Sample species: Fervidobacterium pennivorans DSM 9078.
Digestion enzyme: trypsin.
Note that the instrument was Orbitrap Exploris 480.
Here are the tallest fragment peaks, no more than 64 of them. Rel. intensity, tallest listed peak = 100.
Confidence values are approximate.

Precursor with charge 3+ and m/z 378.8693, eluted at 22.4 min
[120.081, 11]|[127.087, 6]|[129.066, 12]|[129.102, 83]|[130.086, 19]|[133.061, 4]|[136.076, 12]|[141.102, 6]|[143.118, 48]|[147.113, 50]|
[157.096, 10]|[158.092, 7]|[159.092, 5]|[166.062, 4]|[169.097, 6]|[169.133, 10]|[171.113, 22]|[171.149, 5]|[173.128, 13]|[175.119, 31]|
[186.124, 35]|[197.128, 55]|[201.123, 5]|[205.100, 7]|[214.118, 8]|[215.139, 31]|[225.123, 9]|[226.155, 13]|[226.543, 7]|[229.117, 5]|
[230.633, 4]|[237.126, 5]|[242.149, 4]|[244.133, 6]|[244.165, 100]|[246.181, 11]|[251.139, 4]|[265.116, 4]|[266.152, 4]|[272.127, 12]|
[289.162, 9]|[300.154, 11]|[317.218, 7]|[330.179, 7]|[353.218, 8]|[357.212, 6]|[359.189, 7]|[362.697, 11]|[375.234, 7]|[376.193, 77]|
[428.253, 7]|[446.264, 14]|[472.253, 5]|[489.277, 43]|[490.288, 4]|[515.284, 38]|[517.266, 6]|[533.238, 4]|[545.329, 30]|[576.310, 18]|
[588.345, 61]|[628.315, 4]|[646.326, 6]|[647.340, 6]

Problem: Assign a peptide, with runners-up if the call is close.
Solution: IKDMASISNR, firm, 99%

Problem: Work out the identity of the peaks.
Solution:
* 376.19 = y3
* 489.28 = y4
* 175.12 = y1
* 576.31 = y5
* 289.16 = y2
* 158.09 = y1-NH3
* 647.34 = y6
* 646.33 = b6
* 357.21 = b3
* 472.25 = y4-NH3
* 628.32 = b6-H2O

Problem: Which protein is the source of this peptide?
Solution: Peptidase family protein (Ferpe_1936, H9UEP2), residues 248 to 257.

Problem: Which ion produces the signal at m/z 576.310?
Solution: The signal at m/z 576.310 is annotated y5: the last 5 residues (SISNR), charge 1+.

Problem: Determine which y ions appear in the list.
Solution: y1, y2, y3, y4, y5 and y6.